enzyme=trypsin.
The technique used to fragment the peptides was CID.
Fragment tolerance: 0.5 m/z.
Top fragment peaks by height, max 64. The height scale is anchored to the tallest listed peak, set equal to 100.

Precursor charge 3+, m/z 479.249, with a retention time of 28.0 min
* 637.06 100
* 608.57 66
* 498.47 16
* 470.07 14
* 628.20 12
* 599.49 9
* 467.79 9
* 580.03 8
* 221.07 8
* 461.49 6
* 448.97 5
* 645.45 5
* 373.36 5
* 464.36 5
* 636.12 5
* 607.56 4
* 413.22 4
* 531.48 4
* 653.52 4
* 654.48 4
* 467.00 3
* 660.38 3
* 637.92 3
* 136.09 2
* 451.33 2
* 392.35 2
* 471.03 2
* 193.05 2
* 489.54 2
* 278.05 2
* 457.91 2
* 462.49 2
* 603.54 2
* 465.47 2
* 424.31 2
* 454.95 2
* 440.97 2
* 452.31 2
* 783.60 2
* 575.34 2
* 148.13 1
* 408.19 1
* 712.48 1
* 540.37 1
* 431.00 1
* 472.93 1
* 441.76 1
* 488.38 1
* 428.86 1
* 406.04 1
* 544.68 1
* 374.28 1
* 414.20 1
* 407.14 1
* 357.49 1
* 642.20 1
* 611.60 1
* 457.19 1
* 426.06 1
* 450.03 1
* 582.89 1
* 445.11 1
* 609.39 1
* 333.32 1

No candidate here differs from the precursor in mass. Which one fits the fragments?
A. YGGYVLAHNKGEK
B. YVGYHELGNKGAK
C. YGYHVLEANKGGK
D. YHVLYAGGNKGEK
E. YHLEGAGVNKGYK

Selected: A, YGGYVLAHNKGEK.

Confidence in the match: very strong, 99%
Ion assignments: 392.35: y_7^2+; 448.97: y_8^2+; 461.49: y_4; 462.49: y_4 13C; 498.47: y_9^2+; 580.03: y_10^2+; 599.49: y_11-18^2+; 608.57: y_11^2+; 628.20: y_12-18^2+; 637.06: y_12^2+; 645.45: b_12^2+; 653.52: b_6